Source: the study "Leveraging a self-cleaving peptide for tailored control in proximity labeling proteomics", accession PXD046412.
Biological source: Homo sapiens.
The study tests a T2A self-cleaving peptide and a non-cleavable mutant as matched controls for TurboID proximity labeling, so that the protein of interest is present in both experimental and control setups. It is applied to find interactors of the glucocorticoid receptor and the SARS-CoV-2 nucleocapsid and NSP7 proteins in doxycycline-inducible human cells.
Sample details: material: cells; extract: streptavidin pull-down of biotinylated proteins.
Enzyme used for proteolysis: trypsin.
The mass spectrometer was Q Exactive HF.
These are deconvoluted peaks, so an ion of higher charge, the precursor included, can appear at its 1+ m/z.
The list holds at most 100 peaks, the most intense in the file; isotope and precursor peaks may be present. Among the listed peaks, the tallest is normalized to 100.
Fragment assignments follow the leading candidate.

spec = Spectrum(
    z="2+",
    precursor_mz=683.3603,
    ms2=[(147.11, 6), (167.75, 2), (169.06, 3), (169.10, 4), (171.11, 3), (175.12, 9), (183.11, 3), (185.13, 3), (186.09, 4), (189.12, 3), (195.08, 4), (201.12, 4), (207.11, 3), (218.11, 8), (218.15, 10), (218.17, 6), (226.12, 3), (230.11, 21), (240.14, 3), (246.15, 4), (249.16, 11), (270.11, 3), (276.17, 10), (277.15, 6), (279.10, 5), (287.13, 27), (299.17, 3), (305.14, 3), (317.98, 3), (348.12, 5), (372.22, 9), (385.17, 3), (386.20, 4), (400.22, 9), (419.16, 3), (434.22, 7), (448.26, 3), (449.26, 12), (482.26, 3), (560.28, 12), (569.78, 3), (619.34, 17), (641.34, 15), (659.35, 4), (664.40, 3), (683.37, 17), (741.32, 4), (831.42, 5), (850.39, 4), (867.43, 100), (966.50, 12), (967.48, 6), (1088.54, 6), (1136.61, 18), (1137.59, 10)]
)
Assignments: [(175.12, "y1 +R"), (276.17, "y2 +T"), (641.34, "y5 +HVE"), (867.43, "y7 +PE"), (434.22, "y7^2"), (966.50, "y8 +V"), (1136.61, "y10 +GL"), (230.11, "b2 +TQ"), (287.13, "b3 +G"), (400.22, "b4 +L"), (850.39, "y7-NH3"), (270.11, "b3-NH3"), (482.26, "b5-NH3"), (372.22, "a4"), (171.11, "GL internal"), (186.09, "QG internal"), (299.17, "QGL internal")]
Call: TQGLVPEHVETR
Assignment confidence: 99%
Precursor mass error: +0.9 ppm; Matched intensity: 55%; Cleavages seen: 7 of 11; Precursor neutral mass: 1364.706 Da; Order not shown by the fragments: T1-Q2, P6-E7, H8-E10